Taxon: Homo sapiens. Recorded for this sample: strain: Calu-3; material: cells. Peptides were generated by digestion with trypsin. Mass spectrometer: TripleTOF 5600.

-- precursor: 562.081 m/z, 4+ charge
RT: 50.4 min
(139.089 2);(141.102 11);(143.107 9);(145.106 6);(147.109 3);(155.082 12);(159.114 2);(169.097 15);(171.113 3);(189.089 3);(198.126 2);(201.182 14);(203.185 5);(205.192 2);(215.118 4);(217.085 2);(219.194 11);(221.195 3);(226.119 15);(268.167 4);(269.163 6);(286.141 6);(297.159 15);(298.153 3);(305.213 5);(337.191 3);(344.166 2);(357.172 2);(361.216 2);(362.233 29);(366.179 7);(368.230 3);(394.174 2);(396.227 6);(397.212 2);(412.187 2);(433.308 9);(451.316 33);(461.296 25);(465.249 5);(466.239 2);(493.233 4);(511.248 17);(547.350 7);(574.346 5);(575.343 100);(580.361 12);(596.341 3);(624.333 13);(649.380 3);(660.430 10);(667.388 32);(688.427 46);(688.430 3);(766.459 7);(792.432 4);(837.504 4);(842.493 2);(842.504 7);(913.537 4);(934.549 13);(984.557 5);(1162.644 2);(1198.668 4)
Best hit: [iTRAQ8plex]-GVNLPGAAVDLPAVSEK[iTRAQ8plex], 99%
Molecular formula: C86[13C]14H169N25[15N]2O30 | Calculated mass: 2244.2939 Da | Cleavages seen: 14 of 16 | Source protein: Pyruvate kinase PKM (PKM, P14618) | Order taken from the database: P5-G6, A8-V9
Fragment assignments:
141.10 → int(PA-CO)
155.08 → int(PG)
169.10 → int(PA)
171.11 → int(AV)
226.12 → int(PGA)
268.17 → int(LPG)
286.14 → int(AVD)
305.21 → intact tag
362.23 → b1
433.31 → a2
451.32 → y1
461.30 → b2
511.25 → int(PGAAVD)
547.35 → a3
575.34 → b3
580.36 → y2
649.38 → y3-H2O
660.43 → a4
667.39 → y3
688.43 → b4
766.46 → y4
837.50 → y5
842.50 → b6
913.54 → b7
934.55 → y6
1162.64 → y8
1198.67 → b10